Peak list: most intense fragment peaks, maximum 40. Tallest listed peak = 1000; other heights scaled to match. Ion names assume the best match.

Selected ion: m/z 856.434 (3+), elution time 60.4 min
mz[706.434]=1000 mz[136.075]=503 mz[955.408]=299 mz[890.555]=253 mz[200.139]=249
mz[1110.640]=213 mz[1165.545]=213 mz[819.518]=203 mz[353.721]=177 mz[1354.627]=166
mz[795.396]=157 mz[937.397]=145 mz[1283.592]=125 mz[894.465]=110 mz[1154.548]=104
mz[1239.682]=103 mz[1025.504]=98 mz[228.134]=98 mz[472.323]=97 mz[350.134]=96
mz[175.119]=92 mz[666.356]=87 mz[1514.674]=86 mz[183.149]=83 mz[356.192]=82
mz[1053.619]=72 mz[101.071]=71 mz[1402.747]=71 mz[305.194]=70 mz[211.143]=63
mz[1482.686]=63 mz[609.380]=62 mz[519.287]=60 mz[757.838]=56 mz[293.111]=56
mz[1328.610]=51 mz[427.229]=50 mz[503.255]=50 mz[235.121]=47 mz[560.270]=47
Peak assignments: {"immonium Y": 136.075, "y1": 175.119, "internal-PI-CO": 183.149, "internal-PI": 211.143, "internal-YE": 293.111, "y5(2+)": 305.194, "internal-YEG": 350.134, "y6(2+)": 353.721, "y4": 472.323, "internal-PIYEG": 560.270, "y5": 609.380, "y6": 706.434, "b15(2+)": 757.838, "y7": 819.518, "y8": 890.555, "b10-H2O": 937.397, "b10": 955.408, "y9": 1053.619, "y10": 1110.640, "b12": 1165.545, "y11": 1239.682, "b13": 1328.610, "y12": 1402.747, "b15": 1514.674}
Peptide: DSGDGVSHTVPIYEGYALPHAIIR - possible; else DSGDGVSHTVPIYEGYALPHAILR - possible

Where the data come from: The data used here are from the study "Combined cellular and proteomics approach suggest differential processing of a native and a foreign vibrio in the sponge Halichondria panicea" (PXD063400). Experimental condition: organism: Halichondria panicea; material: dissociated sponge cells. Proteolysis: trypsin. For these measurements the instrument was Q Exactive Plus and fragmentation was done by HCD.